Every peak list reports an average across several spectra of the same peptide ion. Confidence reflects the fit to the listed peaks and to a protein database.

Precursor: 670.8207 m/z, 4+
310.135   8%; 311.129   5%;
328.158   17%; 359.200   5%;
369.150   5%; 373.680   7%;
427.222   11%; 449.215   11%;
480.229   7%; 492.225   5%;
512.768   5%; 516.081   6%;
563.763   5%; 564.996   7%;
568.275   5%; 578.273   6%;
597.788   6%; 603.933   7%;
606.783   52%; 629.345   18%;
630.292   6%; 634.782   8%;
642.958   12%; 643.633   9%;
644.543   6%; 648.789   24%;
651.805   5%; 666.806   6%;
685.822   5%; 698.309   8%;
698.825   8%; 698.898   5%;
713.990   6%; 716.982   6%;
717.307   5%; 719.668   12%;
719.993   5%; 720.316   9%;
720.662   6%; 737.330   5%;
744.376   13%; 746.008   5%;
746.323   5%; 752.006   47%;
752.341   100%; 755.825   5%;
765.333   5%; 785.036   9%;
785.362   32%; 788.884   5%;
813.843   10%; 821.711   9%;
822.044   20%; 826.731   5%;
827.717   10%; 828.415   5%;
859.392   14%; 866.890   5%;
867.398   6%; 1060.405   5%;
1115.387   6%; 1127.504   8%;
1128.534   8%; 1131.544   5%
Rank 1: AQQVPTEGHHNVSAEHVDN[Deamidated]GFLHR [90%]
Modifications: deamidation on N19 | Formula: C114H170N38O38 | Bond coverage: 10 of 23
Fragment ions:
m/z 629.35: y5
m/z 744.38: y6
m/z 859.39: y7
m/z 866.89: y15^2+
m/z 578.27: y15^3+
m/z 642.96: y17^3+
m/z 719.67: y19^3+
m/z 1127.50: y20^2+
m/z 752.01: y20^3+
m/z 785.04: y21^3+
m/z 827.72: y22^3+
m/z 328.16: b3
m/z 427.22: b4
m/z 1128.53: b21^2+
m/z 310.14: b3-18
m/z 311.13: b3-17
m/z 737.33: b7-17
m/z 720.32: b14-17^2+
m/z 719.99: y19^3+ 13C
m/z 752.34: y20^3+ 13C
m/z 867.40: y15^2+ 13C

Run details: Biological source: Zea mays. Ion dissociation was performed by CID.